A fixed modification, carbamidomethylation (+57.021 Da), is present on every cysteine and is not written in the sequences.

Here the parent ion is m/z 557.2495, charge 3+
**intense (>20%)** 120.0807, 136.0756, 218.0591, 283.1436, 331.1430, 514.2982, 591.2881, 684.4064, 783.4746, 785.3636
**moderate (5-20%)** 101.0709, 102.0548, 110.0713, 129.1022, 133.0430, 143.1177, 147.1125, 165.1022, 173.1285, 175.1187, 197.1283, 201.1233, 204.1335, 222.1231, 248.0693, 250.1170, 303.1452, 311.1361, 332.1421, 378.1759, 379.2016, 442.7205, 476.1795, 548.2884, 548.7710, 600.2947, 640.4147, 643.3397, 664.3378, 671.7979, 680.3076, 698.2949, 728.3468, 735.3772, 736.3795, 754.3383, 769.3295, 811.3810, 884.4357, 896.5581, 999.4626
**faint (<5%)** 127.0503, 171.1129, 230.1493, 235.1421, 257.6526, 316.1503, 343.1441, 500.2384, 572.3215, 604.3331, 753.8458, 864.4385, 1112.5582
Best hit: YFCSLDVGHPDGFR [very strong, 99%]
PTMs: only the fixed ones | Explained intensity: 51% | Bonds covered: 11 of 13 | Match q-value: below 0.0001 | Observed mass: 1668.727 Da | Order taken from the database: P10-D11, G12-F13
Fragment assignments: Y immonium = 136.0756 | a2 = 283.1436 | y5 = 591.2881 | F immonium = 120.0807 | y7 = 785.3636 | C(cam) immonium = 133.0430 | y12^2 = 680.3076 | H immonium = 110.0713 | y11^2 = 600.2947 | y1 = 175.1187 | y3 = 379.2016 | y9 = 999.4626 | y8 = 884.4357 | b2 = 311.1361 | y6 = 728.3468 | internal CS = 248.0693 | internal CSLD = 476.1795 | internal SL = 201.1233 | internal SL-CO = 173.1285 | y8^2 = 442.7205 | y12-NH3^2 = 671.7979 | y9^2 = 500.2384 | internal SLD = 316.1503 | y10 = 1112.5582 | y13^2 = 753.8458
Probably co-isolated: CGIVGLPNVGK [z=2] - y1 = 147.1125 | y2 = 204.1335 | b2 = 218.0591 | b3 = 331.1430 | y5 = 514.2982 | y7 = 684.4064 | y8 = 783.4746 | y9 = 896.5581

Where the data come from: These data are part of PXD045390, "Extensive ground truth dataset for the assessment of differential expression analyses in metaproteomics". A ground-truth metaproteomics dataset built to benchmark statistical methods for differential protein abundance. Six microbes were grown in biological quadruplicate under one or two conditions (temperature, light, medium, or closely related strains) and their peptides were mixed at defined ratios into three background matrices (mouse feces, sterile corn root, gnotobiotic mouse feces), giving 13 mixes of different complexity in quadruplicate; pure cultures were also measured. Enzyme used for proteolysis: trypsin. Fragmentation was carried out by HCD, with Orbitrap Exploris 480 as the instrument.